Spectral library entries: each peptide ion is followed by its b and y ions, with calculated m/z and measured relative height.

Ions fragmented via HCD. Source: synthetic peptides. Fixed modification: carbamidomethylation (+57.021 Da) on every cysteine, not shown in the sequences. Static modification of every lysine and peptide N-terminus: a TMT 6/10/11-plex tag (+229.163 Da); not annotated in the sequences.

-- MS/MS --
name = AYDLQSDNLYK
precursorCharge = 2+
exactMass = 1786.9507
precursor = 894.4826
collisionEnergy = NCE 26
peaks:
* 301.21 ... 29 <b1>
* 376.28 ... 42 <y1>
* 464.27 ... 19 <b2>
* 539.34 ... 28 <y2>
* 579.30 ... 100 <b3>
* 652.42 ... 10 <y3>
* 692.38 ... 22 <b4>
* 766.47 ... 56 <y4>
* 820.44 ... 27 <b5>
* 881.49 ... 9 <y5>
* 907.47 ... 8 <b6>
* 968.53 ... 33 <y6>
* 1022.50 ... 45 <b7>
* 1096.58 ... 17 <y7>
* 1136.54 ... 15 <b8>
* 1209.67 ... 55 <y8>
* 1249.63 ... 19 <b9>
* 1324.69 ... 14 <y9>
* 1412.69 ... 17 <b10>
* 1487.76 ... 17 <y10>

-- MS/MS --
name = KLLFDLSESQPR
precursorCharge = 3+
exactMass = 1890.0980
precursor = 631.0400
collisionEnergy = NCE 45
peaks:
* 175.12 ... 18 <y1>
* 272.17 ... 27 <y2>
* 294.22 ... 43 <b1++>
* 350.76 ... 33 <b2++>
* 400.23 ... 3 <y3>
* 407.30 ... 26 <b3++>
* 480.84 ... 9 <b4++>
* 487.26 ... 32 <y4>
* 538.35 ... 100 <b5++>
* 587.43 ... 13 <b1>
* 594.89 ... 12 <b6++>
* 616.30 ... 6 <y5>
* 638.41 ... 11 <b7++>
* 700.51 ... 6 <b2>
* 702.93 ... 3 <b8++>
* 703.34 ... 16 <y6>
* 813.60 ... 4 <b3>
* 816.42 ... 46 <y7>
* 931.45 ... 12 <y8>
* 960.66 ... 2 <b4>
* 1075.69 ... 8 <b5>
* 1078.52 ... 12 <y9>
* 1191.60 ... 7 <y10>
* 1304.68 ... 6 <y11>

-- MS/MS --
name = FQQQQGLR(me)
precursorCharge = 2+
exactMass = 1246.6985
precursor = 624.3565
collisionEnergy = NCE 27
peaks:
* 189.13 ... 100 <y1>
* 302.22 ... 4 <y2>
* 359.24 ... 10 <y3>
* 377.24 ... 49 <b1>
* 487.30 ... 12 <y4>
* 505.30 ... 24 <b2>
* 615.36 ... 49 <y5>
* 633.36 ... 22 <b3>
* 743.42 ... 15 <y6>
* 761.41 ... 19 <b4>
* 871.47 ... 29 <y7>
* 889.47 ... 13 <b5>
* 946.49 ... 19 <b6>
* 1059.58 ... 40 <b7>

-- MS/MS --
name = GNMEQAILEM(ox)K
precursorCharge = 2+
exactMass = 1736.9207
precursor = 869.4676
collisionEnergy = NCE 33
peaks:
* 287.19 ... 22 <b1>
* 376.28 ... 79 <y1>
* 401.23 ... 49 <b2>
* 523.31 ... 27 <y2>
* 532.28 ... 38 <b3>
* 652.35 ... 14 <y3>
* 661.32 ... 78 <b4>
* 765.44 ... 22 <y4>
* 789.38 ... 71 <b5>
* 860.41 ... 100 <b6>
* 878.52 ... 7 <y5>
* 949.56 ... 5 <y6>
* 973.50 ... 84 <b7>
* 1077.62 ... 5 <y7>
* 1086.58 ... 39 <b8>
* 1215.62 ... 35 <b9>